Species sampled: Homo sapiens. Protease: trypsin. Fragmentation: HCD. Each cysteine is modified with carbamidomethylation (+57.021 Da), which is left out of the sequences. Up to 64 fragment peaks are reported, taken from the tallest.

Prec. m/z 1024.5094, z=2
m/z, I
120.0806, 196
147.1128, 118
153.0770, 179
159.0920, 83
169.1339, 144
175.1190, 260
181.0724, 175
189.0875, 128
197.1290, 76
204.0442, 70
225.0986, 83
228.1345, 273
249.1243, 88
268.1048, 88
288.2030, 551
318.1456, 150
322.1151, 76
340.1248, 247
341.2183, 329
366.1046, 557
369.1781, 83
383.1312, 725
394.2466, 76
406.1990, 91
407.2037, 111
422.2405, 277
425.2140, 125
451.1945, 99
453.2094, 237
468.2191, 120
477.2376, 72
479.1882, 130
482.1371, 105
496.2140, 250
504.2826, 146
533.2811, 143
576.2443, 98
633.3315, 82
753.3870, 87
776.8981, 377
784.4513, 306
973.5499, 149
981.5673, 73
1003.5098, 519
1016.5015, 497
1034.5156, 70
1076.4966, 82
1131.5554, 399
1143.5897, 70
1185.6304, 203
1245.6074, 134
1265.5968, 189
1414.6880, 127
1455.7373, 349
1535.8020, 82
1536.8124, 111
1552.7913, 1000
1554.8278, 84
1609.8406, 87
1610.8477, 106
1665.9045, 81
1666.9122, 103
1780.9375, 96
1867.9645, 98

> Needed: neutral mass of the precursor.
In daltons, 2047.004, from (m/z − 1.00728) × 2.

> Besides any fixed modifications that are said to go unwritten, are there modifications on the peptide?
Yes. On the peptide: carbamylation on the N-terminus.

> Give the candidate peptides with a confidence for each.
[Carbamyl]-HSDLPPLNPTSWWADLR [0.90]

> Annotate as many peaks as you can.
* 153.0770 = a1+
* 159.0920 = imm W
* 175.1190 = y1+
* 181.0724 = b1+
* 189.0875 = internal TS
* 228.1345 = internal LN
* 268.1048 = b2+
* 288.2030 = y2+
* 383.1312 = b3+
* 422.2405 = internal PPLN
* 468.2191 = a4+
* 496.2140 = b4+
* 776.8981 = y13++
* 1016.5015 = y8-H2O+
* 1034.5156 = y8+
* 1131.5554 = y9+
* 1245.6074 = y10+
* 1455.7373 = y12+
* 1552.7913 = y13+

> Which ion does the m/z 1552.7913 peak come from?
m/z 1552.7913 is y13+: the last 13 residues (PPLNPTSWWADLR), charge 1+.

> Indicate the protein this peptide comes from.
Protein spinster homolog 1 (SPNS1, Q9H2V7), residues 249 to 265.

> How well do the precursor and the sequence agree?
Expected m/z 1024.5029; deviation +6.4 ppm.